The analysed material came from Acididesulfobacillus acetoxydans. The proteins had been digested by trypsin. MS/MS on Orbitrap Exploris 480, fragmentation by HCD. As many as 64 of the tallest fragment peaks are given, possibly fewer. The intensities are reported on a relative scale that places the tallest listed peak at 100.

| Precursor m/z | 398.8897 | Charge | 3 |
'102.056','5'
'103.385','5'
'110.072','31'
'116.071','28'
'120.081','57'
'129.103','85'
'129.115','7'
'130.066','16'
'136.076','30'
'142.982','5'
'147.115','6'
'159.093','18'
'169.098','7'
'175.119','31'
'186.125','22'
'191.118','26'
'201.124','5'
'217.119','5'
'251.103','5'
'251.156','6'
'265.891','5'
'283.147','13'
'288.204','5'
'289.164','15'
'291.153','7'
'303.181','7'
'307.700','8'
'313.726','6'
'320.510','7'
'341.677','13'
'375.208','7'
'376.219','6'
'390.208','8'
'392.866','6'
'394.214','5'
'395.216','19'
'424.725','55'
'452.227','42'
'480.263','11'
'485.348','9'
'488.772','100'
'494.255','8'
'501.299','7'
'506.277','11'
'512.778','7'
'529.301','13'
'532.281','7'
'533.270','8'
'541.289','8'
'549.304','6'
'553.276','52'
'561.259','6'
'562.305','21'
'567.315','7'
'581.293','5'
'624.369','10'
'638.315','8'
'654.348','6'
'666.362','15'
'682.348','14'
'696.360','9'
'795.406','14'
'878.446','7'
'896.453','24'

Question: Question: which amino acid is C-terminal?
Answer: Arginine, written R.

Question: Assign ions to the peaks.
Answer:
553.276  y4
452.227  y3
175.119  y1
136.076  imm. Y
896.453  y7
666.362  y5
289.164  y2
795.406  y6
529.301  b5
624.369  b6-H2O
541.289  y9++
512.778  y8++
532.281  y9-H2O++
878.446  y7-H2O
129.115  imm. R
102.056  imm. E

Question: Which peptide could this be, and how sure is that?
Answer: LGKTELTYNR
ID confidence: 99%
Competing matches: none found

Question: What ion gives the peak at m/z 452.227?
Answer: The annotation at m/z 452.227 is y3, which stands for the last 3 residues (YNR), charge 1+.

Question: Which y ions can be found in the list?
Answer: y1, y2, y3, y4, y5, y6, y7, y8 and y9.

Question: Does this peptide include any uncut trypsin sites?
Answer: 1: after K3.

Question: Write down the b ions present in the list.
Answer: b5.